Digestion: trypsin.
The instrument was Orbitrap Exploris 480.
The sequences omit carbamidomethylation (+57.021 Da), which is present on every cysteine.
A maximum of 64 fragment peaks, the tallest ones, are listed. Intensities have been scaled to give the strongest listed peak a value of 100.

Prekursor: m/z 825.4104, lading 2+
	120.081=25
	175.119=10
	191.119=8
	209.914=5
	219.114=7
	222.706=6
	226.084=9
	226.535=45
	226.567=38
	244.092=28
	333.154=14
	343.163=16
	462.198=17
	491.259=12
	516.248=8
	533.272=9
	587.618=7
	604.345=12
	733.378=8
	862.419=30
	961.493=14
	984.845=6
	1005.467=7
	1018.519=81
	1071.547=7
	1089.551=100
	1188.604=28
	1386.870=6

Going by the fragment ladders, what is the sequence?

The precursor m/z of 825.4104 at charge 2+ translates to a neutral mass of 1648.806 Da.

y ladder from the C-terminus, baseline water + proton = 19.018:
y1 175.119: +156.101 = R
y 491.259: +316.140 = possibly C(+57.02) + R (order not shown)
y 604.345: +113.086 = L/I
y 733.378: +129.033 = E
y 862.419: +129.041 = E
y 961.493: +99.074 = V
y 1018.519: +57.026 = G
y 1089.551: +71.032 = A
y 1188.604: +99.053 = V
The gap from the last y ion to the whole peptide (MH+) is 461.21, which corresponds to residues not identified by this step

b ions in order from the N-terminus, measured from a proton (1.007):
b2 219.114: +218.107 = possibly A + F (order not shown)
b3 333.154: +114.040 = N
b4 462.198: +129.044 = E

That gives <gap 218.107>NEVAGVEEL<gap 316.140>R; these steps do not settle the rest. I and L are not distinguished.

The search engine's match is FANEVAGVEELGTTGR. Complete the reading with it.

Gap 218.107 -> FA (218.106)
Gap 316.140 -> GTTG (316.138)
The whole peptide comes to 1648.806 Da, against 1648.806 measured.

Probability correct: 99%
Assigned peaks: 120.081 immonium F | 175.119 y1 | 191.119 a2 | 219.114 b2 | 226.084 int(NE-H2O) | 244.092 int(NE) | 333.154 b3 | 343.163 int(NEV) | 462.198 b4 | 491.259 y5 | 604.345 y6 | 733.378 y7 | 862.419 y8 | 961.493 y9 | 1018.519 y10 | 1071.547 y11-H2O | 1089.551 y11 | 1188.604 y12